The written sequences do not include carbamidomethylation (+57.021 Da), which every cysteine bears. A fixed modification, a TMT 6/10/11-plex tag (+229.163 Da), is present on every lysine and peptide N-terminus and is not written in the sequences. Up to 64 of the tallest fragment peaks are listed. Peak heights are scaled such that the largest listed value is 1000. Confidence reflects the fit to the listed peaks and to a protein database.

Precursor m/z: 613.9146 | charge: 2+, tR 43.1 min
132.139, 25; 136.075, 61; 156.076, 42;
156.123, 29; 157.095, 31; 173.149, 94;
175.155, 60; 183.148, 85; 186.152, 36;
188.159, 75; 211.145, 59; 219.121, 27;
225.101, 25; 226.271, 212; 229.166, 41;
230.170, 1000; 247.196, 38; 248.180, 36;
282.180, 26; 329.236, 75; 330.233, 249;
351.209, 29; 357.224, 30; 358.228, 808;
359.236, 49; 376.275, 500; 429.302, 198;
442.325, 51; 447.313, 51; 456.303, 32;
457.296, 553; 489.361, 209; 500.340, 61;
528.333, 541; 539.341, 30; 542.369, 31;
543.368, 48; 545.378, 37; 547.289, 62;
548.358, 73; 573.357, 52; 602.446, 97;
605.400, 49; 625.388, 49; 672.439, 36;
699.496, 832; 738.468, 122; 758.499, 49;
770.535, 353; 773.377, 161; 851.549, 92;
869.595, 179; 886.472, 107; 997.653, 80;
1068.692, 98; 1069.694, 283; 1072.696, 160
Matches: {"QVAPLLK": "99%"}
Mods: only the fixed ones
Elemental formula: C52[13C]8H105N11[15N]2O13
Monoisotopic mass: 1225.8164 Da
Error: -1.4 ppm
Explained intensity: 71%
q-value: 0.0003
Protein match: Homeobox protein cut-like 1 (CUX1, P39880)
Organism: Homo sapiens
Observed mass: 1225.815 Da
Order taken from the database: none
Fragment annotation:
- 376.28: y1+
- 489.36: y2+
- 602.45: y3+
- 699.50: y4+
- 770.54: y5+
- 869.60: y6+
- 358.23: b1+
- 457.30: b2+
- 528.33: b3+
- 625.39: b4+
- 738.47: b5+
- 851.55: b6+
- 330.23: a1+
- 429.30: a2+
- 500.34: a3+
- 605.40: p-NH3++
- 183.15: internal PL-CO
- 211.15: internal PL
- 282.18: internal APL
- 230.17: tag ion

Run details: Derived from Homo sapiens. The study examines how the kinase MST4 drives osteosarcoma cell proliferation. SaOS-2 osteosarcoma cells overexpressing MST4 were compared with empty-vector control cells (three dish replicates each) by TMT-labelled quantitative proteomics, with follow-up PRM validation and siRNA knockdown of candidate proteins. Conditions of this sample: strain: SaOS-2; material: osteosarcoma cells; tmt mix: MST4 overexpression and empty vector control, three replicates each. Digested with trypsin. Setup: Orbitrap Fusion, HCD.